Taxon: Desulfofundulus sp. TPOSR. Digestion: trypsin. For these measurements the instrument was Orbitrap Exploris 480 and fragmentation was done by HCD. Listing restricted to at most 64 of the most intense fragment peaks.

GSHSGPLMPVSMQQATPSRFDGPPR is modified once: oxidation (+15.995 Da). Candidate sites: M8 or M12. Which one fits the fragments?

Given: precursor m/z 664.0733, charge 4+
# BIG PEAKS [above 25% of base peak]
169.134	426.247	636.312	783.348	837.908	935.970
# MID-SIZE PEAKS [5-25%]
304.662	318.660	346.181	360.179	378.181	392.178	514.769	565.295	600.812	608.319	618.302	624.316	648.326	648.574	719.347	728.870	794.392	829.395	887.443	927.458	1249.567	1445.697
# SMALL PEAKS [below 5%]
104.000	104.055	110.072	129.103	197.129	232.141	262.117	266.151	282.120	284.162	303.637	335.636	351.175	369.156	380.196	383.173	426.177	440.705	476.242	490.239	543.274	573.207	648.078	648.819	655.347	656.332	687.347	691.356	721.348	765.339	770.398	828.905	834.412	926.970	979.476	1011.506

Site: M8. Peptide: GSHSGPLM[Oxidation]PVSMQQATPSRFDGPPR. M8, not M12, is consistent with b8 at 783.348, y15(2+) at 837.908 and y17(2+) at 935.970.

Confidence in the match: high, 99%
Assignments: 935.970 -> y17(2+), 837.908 -> y15(2+), 426.247 -> y4, 636.312 -> b7, 783.348 -> b8, 169.134 -> internal-PV-CO, 392.178 -> b8(2+), 728.870 -> y13(2+), 600.812 -> y11(2+), 794.392 -> y14(2+), 624.316 -> y17(3+), 887.443 -> y16(2+), 927.458 -> y17-NH3(2+), 648.326 -> precursor-CH4SO(4+) 13C, 719.347 -> b8-CH4SO, 608.319 -> a7, 565.295 -> y10(2+), 514.769 -> y9(2+), 618.302 -> b7-H2O, 829.395 -> y15-NH3(2+), 318.660 -> b7(2+), 648.574 -> precursor-CH4SO(4+) 13C2, 648.078 -> precursor-CH4SO(4+), 197.129 -> internal-PV, 440.705 -> b9(2+), 104.055 -> Imm-M, 383.173 -> b8-H2O(2+), 926.970 -> y17-H2O(2+), 426.177 -> b5, 284.162 -> internal-PVS, 110.072 -> Imm-H, 1011.506 -> y9-NH3, 490.239 -> b10(2+), 765.339 -> b8-H2O, 262.117 -> b6(2+), 656.332 -> y12-NH3(2+), 369.156 -> b4, 266.151 -> internal-PVS-H2O, 282.120 -> b3, 648.819 -> precursor-CH4SO(4+) 13C3, 828.905 -> y15-H2O(2+), 979.476 -> b10